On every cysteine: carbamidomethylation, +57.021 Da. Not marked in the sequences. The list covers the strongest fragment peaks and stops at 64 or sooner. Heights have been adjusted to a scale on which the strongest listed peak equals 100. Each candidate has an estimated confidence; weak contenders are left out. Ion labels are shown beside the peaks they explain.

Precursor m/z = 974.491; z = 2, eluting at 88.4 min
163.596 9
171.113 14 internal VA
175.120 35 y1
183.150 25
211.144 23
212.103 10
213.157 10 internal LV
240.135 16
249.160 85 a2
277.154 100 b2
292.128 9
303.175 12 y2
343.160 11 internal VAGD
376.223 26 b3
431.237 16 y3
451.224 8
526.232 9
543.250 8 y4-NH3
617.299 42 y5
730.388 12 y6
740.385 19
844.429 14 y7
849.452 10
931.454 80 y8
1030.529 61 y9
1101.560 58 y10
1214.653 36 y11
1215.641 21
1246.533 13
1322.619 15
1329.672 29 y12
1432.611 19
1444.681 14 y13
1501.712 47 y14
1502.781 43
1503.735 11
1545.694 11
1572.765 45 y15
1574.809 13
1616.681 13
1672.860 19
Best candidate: YLVAGDDLAVSNLGEQQR (prob. 99%)
PTMs: none
Formula: C83H134N24O30
Calculated mass: 1946.9698 Da
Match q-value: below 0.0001
Organism: Cupriavidus metallidurans

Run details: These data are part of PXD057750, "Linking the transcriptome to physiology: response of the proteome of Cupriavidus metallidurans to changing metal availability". The sample was obtained from Cupriavidus metallidurans CH34. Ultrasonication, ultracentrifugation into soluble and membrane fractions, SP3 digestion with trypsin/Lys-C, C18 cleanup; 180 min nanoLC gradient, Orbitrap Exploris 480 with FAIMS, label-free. Recorded for this sample: medium: Tris-buffered mineral salt medium with sodium gluconate. The protease used was trypsin. For these measurements the instrument was Orbitrap Exploris 480 and fragmentation was done by HCD.